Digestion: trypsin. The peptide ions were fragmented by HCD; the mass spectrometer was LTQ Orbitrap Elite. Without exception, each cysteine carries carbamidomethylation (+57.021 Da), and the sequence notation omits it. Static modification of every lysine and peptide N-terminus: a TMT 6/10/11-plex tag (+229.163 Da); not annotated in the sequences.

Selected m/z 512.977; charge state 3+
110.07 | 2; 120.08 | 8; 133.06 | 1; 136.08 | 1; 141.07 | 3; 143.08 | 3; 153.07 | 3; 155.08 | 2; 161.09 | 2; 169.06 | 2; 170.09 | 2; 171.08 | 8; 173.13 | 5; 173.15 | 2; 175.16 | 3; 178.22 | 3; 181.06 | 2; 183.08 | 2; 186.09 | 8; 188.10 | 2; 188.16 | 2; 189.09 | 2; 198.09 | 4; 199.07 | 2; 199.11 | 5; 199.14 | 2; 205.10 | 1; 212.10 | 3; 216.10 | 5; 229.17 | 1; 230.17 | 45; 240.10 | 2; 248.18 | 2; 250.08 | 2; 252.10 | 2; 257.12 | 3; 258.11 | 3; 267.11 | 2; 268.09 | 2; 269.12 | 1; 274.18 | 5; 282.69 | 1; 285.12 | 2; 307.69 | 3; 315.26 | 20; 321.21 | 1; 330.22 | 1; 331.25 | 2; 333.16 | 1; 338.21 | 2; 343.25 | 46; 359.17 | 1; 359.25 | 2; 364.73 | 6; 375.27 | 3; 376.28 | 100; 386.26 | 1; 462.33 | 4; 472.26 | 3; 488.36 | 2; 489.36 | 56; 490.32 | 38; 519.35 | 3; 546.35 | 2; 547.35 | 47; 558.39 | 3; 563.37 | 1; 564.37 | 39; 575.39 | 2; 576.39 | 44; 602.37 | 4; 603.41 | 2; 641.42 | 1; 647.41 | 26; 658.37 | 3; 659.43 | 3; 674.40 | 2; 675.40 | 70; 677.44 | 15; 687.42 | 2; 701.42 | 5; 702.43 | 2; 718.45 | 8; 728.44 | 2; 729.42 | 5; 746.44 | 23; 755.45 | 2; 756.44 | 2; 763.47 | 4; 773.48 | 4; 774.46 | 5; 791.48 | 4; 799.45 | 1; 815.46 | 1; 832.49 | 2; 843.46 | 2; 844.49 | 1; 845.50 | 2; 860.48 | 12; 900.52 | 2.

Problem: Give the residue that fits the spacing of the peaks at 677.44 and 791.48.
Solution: The spacing of 114.04 matches asparagine (N), whose residue mass is 114.04.

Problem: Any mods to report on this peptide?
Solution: No.

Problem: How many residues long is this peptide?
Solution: 10 residues.

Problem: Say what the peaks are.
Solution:
- y1, 376.28
- y2, 489.36
- y3, 576.39
- y4, 677.44
- y5, 791.48
- b1, 343.25
- b2, 490.32
- b3, 547.35
- b4, 675.40
- b5, 746.44
- b6, 860.48
- y1-NH3, 359.25
- y3-H2O, 558.39
- y4-H2O, 659.43
- y4-H2O(2+), 330.22
- y5-H2O, 773.48
- y5-NH3, 774.46
- y6-NH3, 845.50
- b4-NH3, 658.37
- b5-NH3, 729.42
- b6-NH3, 843.46
- a1, 315.26
- a2, 462.33
- a3, 519.35
- a4, 647.41
- a5, 718.45
- a6, 832.49
- int(TS-CO), 161.09
- int(TS-H2O), 171.08
- int(GQ), 186.09
- int(NT-CO), 188.10
- int(TS), 189.09
- int(NT-H2O), 198.09
- int(FG), 205.10
- int(NT), 216.10
- int(GQA), 257.12
- int(FGQ), 333.16
- immonium F, 120.08
- intact tag, 230.17

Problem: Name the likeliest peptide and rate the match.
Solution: IFGQANTSLK, probability 99%

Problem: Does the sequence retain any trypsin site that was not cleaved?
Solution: Zero.

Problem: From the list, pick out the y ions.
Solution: y1, y2, y3, y4 and y5.

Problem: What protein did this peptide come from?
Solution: Long-chain-fatty-acid--CoA ligase 1 (Acsl1, P41216), residues 378 to 387.